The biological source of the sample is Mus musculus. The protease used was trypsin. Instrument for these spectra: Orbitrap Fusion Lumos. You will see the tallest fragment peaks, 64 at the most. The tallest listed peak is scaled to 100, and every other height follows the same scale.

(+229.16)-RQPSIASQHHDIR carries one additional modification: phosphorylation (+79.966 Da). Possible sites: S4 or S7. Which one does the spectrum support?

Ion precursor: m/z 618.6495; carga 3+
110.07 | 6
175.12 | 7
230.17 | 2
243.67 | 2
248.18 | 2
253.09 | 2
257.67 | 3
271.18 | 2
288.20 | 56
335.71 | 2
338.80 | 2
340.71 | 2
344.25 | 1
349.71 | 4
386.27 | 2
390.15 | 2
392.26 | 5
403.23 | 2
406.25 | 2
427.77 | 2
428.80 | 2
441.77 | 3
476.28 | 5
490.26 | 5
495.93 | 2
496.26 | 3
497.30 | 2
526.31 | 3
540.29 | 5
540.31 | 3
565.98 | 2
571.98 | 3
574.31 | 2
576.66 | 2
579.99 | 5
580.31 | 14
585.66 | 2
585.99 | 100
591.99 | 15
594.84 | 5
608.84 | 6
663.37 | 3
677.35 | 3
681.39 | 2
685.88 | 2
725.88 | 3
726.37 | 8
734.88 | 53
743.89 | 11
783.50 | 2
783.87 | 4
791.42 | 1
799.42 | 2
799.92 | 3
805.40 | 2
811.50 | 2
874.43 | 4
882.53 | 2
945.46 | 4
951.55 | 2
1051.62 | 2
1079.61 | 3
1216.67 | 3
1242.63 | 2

The evidence from b4^2 at 349.71, b5^2 at 406.25 and b6^2 at 441.77 fits S7 and not S4. The modified site is S7, giving (+229.16)-RQPSIAS(+79.97)QHHDIR.

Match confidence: confident
Explained peaks:
  175.12 y1
  288.20 y2
  403.23 y3
  540.29 y4
  677.35 y5
  805.40 y6
  386.27 b1
  257.67 b2^2
  349.71 b4^2
  811.50 b5
  406.25 b5^2
  882.53 b6
  441.77 b6^2
  783.87 b11^2
  271.18 y2-17
  874.43 y7-98
  945.46 y8-98
  1242.63 y11-98
  497.30 b2-17
  681.39 b4-17
  340.71 b4-18^2
  951.55 b7-98
  476.28 b7-98^2
  1079.61 b8-98
  540.31 b8-98^2
  1216.67 b9-98
  608.84 b9-98^2
  734.88 b11-98^2
  791.42 b12-98^2
  783.50 a5
  585.99 parent-98^3
  253.09 internal HD
  390.15 internal HHD
  110.07 imm(H)
  230.17 tag ion